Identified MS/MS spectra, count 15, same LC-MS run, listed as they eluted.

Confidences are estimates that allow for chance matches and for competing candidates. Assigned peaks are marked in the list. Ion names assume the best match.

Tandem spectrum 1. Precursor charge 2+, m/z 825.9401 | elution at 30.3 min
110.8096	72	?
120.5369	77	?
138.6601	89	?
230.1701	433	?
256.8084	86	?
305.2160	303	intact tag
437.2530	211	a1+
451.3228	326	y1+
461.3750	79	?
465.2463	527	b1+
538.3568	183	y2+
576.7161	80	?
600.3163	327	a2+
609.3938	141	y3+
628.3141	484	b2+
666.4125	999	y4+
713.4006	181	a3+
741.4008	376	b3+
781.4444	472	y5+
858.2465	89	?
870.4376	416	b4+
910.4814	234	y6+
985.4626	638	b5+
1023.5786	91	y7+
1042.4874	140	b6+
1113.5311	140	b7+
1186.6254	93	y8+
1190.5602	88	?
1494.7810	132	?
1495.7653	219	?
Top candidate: (+304.21)-C(+57.02)YLEDGASK(+304.21) 99%
Mass error: +4.6 ppm
Intensity explained: 81%
Cleavages seen: 8 of 8

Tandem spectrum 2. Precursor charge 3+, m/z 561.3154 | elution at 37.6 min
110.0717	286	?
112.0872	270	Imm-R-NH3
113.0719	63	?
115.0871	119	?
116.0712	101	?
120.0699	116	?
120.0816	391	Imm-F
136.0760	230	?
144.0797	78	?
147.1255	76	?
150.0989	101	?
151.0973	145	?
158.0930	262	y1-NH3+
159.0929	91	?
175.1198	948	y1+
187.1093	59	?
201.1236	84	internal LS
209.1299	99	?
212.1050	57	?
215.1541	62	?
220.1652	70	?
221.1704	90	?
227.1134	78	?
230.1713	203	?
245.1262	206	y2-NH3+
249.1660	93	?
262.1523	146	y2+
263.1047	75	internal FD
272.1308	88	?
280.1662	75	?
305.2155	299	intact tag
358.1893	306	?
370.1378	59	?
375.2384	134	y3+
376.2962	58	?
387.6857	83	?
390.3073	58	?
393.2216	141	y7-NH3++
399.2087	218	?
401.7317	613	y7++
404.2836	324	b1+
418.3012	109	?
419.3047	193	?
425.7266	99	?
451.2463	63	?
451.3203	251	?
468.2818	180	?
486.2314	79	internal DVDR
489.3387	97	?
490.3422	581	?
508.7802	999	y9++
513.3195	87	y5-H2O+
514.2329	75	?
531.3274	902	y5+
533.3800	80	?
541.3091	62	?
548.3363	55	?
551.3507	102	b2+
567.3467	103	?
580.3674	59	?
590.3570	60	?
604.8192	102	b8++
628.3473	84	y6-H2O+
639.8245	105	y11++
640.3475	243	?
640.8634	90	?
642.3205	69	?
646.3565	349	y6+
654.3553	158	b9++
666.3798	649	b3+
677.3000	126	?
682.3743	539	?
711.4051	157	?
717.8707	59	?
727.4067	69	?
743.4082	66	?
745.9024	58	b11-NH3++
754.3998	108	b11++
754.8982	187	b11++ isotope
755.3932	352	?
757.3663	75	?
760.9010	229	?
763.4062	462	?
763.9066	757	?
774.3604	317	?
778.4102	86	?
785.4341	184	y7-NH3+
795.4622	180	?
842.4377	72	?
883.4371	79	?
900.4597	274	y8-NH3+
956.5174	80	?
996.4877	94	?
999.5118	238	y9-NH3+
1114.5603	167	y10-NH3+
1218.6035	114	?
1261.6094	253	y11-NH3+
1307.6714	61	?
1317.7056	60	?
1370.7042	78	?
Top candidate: (+304.21)-VFDVDRDGVLSR 99%
Mass error: +7.4 ppm
Intensity explained: 48%
Cleavages seen: 10 of 11

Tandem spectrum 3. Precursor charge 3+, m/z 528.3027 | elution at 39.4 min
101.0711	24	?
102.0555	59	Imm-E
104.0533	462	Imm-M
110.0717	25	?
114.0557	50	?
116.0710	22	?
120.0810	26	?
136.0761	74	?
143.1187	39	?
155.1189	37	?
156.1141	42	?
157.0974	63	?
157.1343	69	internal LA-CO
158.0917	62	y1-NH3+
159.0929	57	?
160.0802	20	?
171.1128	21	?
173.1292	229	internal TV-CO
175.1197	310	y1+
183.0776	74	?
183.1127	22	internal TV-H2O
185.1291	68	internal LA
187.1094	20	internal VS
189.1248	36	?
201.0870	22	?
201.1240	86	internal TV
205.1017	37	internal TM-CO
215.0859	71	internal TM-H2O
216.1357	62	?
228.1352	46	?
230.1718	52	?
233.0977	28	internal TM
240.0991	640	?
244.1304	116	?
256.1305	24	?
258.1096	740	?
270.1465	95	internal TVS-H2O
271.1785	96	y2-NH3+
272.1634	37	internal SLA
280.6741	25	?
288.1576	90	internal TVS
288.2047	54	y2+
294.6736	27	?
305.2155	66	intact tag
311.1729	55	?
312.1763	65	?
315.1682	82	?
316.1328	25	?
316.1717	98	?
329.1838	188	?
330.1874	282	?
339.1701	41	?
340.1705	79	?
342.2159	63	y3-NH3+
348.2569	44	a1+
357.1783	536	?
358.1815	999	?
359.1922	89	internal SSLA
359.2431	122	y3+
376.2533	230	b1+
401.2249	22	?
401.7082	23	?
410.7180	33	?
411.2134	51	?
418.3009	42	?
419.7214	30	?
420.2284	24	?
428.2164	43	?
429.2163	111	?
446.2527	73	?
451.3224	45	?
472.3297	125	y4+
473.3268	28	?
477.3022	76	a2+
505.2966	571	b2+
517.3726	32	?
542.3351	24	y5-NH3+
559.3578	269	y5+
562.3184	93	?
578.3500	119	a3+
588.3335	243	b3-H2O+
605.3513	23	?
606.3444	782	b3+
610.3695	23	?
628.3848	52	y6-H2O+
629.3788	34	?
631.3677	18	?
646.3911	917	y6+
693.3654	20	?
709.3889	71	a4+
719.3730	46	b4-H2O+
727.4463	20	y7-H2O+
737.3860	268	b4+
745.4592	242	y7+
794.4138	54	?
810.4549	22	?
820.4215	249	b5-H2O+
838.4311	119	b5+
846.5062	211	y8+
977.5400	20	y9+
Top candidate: (+304.21)-AETMTVSSLAIR 99%
Mass error: +9.0 ppm
Intensity explained: 55%
Cleavages seen: 11 of 11

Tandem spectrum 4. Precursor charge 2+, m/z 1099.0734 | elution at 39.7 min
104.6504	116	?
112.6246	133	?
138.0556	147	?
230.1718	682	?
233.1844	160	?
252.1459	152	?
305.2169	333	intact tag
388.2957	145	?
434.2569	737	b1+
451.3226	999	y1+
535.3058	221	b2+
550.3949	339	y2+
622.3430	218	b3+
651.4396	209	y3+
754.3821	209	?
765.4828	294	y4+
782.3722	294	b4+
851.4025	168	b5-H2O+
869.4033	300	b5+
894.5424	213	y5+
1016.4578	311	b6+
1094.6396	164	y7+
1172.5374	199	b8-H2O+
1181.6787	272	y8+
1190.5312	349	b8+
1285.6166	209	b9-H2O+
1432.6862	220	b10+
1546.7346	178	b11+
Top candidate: (+304.21)-ETSC(+57.02)SFSSLENTVK(+304.21) 99%
Mass error: +4.2 ppm
Intensity explained: 78%
Cleavages seen: 13 of 13

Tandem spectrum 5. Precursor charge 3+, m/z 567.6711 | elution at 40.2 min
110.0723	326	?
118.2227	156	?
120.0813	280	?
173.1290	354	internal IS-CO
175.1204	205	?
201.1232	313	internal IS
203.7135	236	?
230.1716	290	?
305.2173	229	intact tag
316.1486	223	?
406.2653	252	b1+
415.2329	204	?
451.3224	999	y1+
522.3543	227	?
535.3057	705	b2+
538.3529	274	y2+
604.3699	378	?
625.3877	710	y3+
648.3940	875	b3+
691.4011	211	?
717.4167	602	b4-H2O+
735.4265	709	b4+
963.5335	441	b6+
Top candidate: (+304.21)-TEISIDISSK(+304.21) 99%
Mass error: +3.6 ppm
Intensity explained: 70%
Cleavages seen: 8 of 9

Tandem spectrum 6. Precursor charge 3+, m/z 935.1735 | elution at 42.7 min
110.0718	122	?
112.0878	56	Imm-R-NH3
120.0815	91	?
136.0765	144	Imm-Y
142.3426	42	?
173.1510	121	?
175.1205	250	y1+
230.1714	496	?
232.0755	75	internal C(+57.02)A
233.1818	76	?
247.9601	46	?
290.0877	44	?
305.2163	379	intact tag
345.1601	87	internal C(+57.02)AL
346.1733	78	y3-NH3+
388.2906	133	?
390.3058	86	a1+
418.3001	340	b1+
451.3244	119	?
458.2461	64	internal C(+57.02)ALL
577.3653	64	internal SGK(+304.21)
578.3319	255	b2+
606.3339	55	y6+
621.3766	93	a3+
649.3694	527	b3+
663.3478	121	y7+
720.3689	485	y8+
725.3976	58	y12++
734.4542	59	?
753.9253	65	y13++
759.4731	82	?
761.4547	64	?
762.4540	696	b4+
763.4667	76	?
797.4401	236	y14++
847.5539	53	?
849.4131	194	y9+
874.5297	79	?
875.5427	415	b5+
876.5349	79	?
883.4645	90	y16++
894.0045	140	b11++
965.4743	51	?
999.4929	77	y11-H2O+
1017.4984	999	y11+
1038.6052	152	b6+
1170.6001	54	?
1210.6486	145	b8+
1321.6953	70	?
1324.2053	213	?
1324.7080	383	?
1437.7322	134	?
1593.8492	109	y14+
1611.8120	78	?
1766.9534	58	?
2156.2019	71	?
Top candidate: (+304.21)-LC(+57.02)ALLYGDSGK(+304.21)PAEGGGSVTSR 99%
Mass error: +5.5 ppm
Intensity explained: 69%
Cleavages seen: 15 of 21

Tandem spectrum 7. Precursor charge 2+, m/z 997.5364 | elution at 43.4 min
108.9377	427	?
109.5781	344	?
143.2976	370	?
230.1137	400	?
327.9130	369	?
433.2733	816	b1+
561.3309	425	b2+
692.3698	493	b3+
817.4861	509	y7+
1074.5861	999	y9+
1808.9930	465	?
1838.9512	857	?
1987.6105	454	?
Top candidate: (+304.21)-QQMLDQEELLVSTR 90%
Mass error: +5.4 ppm
Intensity explained: 47%
Cleavages seen: 5 of 13

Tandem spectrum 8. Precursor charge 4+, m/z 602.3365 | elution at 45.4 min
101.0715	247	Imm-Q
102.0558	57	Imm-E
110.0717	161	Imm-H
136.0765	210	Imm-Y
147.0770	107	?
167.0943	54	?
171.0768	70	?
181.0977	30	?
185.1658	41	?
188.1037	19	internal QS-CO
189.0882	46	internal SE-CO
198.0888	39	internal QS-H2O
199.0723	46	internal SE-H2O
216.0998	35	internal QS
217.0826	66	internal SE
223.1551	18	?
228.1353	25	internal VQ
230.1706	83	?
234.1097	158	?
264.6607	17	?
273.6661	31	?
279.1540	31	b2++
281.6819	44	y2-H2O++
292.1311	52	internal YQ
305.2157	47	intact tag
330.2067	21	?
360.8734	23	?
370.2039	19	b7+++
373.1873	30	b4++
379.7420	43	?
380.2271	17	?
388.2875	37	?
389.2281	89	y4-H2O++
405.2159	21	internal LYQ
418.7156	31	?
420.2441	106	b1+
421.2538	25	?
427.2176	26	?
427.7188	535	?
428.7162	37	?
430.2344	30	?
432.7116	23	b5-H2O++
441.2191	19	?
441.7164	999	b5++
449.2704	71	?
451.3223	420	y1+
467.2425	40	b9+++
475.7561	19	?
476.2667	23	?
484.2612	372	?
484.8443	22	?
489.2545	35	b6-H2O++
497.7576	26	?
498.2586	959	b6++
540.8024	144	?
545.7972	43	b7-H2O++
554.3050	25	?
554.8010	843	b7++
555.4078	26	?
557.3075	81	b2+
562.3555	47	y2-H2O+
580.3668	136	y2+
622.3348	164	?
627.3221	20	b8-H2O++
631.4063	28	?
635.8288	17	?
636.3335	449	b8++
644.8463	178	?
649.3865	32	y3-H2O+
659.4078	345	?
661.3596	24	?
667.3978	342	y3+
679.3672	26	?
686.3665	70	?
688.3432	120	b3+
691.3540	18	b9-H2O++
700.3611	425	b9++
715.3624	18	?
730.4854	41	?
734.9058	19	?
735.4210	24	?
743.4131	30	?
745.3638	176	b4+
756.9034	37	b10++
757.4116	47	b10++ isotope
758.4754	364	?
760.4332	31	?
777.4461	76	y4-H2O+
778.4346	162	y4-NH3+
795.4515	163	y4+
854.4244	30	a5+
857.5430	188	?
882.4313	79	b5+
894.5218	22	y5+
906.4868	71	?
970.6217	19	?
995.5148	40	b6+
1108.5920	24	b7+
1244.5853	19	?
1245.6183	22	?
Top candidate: (+304.21)-DHMGHLLYQLVQSEK(+304.21) 99%
Mass error: +6.1 ppm
Intensity explained: 65%
Cleavages seen: 14 of 14

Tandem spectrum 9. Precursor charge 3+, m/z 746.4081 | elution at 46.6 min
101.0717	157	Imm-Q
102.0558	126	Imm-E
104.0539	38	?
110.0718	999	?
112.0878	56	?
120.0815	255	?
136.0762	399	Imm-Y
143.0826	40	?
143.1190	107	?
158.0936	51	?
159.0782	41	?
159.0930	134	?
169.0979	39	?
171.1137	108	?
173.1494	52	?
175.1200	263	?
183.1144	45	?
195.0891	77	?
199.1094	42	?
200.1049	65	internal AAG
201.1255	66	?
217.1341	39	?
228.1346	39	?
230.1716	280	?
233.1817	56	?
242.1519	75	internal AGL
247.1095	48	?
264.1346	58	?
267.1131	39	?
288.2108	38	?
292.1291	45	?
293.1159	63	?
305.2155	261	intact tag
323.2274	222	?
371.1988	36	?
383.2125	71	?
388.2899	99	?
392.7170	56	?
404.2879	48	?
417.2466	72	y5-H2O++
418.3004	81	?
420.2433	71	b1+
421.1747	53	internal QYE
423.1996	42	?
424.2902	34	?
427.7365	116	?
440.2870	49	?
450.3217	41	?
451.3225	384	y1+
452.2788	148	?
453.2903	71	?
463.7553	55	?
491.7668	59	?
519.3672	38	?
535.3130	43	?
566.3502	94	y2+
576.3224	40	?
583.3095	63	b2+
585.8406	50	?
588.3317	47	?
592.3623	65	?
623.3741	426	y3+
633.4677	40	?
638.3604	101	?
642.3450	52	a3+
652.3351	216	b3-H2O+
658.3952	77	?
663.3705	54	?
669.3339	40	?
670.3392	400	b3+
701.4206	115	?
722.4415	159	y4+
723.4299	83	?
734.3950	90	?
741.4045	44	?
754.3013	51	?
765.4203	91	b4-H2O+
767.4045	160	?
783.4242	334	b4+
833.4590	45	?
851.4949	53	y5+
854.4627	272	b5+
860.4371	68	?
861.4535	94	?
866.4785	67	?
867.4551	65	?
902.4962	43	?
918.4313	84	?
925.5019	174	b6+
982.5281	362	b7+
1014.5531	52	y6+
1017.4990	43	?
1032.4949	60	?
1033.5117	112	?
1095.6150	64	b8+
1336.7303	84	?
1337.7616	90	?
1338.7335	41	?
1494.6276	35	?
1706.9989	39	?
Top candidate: (+304.21)-DYSIAAGLQYEVGDK(+304.21) 99%
Mass error: +6.8 ppm
Intensity explained: 41%
Cleavages seen: 14 of 14

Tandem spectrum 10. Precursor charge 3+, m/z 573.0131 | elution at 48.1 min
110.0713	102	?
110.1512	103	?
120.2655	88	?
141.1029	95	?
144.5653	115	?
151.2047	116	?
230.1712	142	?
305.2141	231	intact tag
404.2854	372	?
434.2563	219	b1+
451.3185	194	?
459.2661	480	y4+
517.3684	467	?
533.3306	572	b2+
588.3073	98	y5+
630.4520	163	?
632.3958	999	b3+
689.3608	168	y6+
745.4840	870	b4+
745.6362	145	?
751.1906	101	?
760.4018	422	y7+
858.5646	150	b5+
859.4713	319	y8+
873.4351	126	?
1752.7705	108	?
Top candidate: (+304.21)-EVVLLVATEGQVR 99%
Mass error: +4.0 ppm
Intensity explained: 65%
Cleavages seen: 9 of 12

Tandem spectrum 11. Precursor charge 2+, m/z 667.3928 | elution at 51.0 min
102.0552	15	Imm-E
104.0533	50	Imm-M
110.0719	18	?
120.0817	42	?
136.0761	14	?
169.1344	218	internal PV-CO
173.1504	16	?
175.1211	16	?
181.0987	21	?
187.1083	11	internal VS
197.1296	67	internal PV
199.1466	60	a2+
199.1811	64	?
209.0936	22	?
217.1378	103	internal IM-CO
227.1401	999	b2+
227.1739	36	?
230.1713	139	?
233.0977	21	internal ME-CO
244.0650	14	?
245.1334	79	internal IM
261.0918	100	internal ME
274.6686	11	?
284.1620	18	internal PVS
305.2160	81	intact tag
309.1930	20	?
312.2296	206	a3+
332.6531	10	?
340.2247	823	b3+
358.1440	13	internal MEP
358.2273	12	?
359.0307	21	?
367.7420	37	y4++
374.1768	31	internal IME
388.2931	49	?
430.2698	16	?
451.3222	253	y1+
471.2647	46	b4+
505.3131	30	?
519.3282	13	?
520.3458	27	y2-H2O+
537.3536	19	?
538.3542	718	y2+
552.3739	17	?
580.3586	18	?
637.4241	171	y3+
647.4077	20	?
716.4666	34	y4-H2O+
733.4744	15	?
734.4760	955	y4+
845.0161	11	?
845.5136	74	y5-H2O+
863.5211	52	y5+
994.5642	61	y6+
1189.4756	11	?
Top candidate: (+42.01)-ALIMEPVSK(+304.21) 99%
Mass error: +4.7 ppm
Intensity explained: 88%
Cleavages seen: 7 of 8

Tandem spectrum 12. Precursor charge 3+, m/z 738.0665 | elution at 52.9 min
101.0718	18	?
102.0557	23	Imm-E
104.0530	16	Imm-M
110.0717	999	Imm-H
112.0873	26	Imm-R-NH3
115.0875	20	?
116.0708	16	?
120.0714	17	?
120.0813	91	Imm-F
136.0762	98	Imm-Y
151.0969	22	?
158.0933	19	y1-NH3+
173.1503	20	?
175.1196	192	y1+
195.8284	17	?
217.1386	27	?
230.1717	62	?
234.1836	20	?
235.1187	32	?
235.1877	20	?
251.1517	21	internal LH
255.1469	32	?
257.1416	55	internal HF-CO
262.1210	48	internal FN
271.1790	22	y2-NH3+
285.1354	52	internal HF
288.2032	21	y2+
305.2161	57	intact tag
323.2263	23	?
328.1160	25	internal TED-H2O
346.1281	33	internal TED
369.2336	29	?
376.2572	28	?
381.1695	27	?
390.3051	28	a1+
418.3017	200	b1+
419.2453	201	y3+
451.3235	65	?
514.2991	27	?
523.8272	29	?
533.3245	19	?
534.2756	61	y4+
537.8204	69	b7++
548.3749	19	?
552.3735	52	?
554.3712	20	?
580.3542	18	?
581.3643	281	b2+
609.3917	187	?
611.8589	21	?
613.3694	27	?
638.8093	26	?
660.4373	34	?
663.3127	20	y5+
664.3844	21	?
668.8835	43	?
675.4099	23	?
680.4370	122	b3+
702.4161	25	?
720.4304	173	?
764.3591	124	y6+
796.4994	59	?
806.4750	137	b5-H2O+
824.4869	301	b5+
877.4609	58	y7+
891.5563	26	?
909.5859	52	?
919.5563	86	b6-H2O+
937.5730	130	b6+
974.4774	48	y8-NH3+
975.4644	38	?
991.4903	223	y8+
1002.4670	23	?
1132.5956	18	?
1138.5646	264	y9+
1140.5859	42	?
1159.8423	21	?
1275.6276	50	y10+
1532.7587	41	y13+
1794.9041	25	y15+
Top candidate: (+304.21)-LYVGSLHFNITEDMLR 99%
Mass error: +4.2 ppm
Intensity explained: 74%
Cleavages seen: 14 of 15

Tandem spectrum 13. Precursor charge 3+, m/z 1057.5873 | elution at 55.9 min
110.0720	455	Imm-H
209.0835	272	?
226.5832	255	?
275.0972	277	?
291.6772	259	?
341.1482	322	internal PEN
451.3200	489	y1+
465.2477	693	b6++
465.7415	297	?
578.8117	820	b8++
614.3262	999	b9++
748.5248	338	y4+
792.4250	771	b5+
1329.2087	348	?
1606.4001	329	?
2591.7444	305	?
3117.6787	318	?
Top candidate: (+304.21)-MAAVDHINAVLQEGDPENTLLALK(+304.21) 90%
Mass error: +3.1 ppm
Intensity explained: 65%
Cleavages seen: 6 of 23

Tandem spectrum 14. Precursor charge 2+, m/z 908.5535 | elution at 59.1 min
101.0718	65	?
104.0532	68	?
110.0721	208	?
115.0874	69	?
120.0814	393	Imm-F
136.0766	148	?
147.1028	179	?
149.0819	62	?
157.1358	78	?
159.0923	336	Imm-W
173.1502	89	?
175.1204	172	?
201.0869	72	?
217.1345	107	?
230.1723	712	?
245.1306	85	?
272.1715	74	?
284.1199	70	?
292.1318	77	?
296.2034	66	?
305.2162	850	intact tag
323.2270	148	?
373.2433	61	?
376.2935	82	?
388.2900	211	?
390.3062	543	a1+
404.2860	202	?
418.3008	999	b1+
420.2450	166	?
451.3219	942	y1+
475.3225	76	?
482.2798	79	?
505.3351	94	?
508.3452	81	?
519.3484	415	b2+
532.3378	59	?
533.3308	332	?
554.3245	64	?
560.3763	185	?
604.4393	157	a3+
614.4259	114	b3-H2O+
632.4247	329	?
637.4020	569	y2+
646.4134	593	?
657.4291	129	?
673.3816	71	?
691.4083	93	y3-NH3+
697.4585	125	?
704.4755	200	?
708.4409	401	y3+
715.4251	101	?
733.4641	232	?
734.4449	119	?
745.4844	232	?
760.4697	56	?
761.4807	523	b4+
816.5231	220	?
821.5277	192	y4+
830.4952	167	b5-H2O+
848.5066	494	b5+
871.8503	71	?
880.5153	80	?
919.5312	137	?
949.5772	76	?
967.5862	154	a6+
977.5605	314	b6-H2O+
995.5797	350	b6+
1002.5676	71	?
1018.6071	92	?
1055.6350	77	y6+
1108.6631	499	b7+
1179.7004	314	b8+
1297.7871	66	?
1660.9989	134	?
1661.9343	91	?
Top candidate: (+304.21)-ITLESFLAWK(+304.21) 99%
Mass error: +7.3 ppm
Intensity explained: 54%
Cleavages seen: 8 of 9
Likely co-fragmented peptide: (+304.21)-DLLSWMDGIAGQIGAADK(+304.21)PR, 3+, precursor 908.17. Ions: 175.1204 (y1+), 272.1715 (y2+), 533.3308 (b2+), 646.4134 (b3+), 704.4755 (y3+), 919.5312 (b5+), 1018.6071 (y7+)

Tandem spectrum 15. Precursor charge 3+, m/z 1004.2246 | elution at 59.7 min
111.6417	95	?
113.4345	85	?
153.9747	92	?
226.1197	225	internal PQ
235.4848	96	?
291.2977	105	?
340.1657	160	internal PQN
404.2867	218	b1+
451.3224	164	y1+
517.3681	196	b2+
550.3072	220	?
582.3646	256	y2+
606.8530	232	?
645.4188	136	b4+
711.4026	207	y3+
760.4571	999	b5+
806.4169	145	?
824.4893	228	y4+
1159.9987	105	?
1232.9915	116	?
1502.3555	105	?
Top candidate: (+304.21)-VLAGDPQNISDVDAFNLLLEMK(+304.21) 90%
Mass error: +5.9 ppm
Intensity explained: 67%
Cleavages seen: 8 of 21

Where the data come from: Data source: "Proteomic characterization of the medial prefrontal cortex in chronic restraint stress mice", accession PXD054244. Sample species: Mus musculus. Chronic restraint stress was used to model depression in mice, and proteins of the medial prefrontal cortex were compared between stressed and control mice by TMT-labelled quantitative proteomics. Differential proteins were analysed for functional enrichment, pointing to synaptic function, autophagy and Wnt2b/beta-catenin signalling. Protein digestion was performed with trypsin. Analysis was carried out on Orbitrap Fusion Lumos.